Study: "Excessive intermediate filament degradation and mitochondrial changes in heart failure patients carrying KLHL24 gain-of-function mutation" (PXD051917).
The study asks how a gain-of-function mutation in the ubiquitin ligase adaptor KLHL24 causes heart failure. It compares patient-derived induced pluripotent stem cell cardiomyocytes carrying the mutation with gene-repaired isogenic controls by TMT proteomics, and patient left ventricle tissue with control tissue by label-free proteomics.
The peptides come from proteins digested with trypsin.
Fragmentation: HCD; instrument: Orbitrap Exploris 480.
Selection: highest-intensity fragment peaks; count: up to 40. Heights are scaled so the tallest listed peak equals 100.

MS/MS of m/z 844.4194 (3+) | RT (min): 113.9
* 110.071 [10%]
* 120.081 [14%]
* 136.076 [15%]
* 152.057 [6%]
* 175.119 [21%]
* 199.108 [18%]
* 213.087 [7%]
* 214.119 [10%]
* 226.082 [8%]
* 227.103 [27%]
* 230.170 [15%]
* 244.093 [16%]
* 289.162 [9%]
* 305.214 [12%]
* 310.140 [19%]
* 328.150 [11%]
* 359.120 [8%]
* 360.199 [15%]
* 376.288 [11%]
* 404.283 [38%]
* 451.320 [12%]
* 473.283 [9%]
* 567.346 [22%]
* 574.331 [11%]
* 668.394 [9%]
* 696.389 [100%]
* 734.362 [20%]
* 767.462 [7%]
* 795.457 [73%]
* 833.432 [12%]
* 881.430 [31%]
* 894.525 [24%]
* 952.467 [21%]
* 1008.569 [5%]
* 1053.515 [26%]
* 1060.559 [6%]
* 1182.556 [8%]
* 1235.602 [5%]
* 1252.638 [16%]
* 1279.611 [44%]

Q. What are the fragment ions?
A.
F immonium 120.081
Y immonium 136.076
y1 175.119
int(PE-CO) 199.108
int(DP) 213.087
int(VN) 214.119
int(NE-H2O) 226.082
int(PE) 227.103
int(NE) 244.093
y2 289.162
whole tag 305.214
int(PET-H2O) 310.140
int(PET) 328.150
int(NED) 359.120
y3 360.199
a1 376.288
b1 404.283
y4 473.283
b2 567.346
y5 574.331
a3 668.394
b3 696.389
y6 734.362
a4 767.462
b4 795.457
y7 881.430
b5 894.525
y8 952.467
b6 1008.569
y9 1053.515
y10 1182.556
b8-NH3 1235.602
b8 1252.638
y11 1279.611

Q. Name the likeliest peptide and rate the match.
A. {"[TMTpro]-VYEVVNEDPETAFC[Carbamidomethyl]TLANR": "99%"}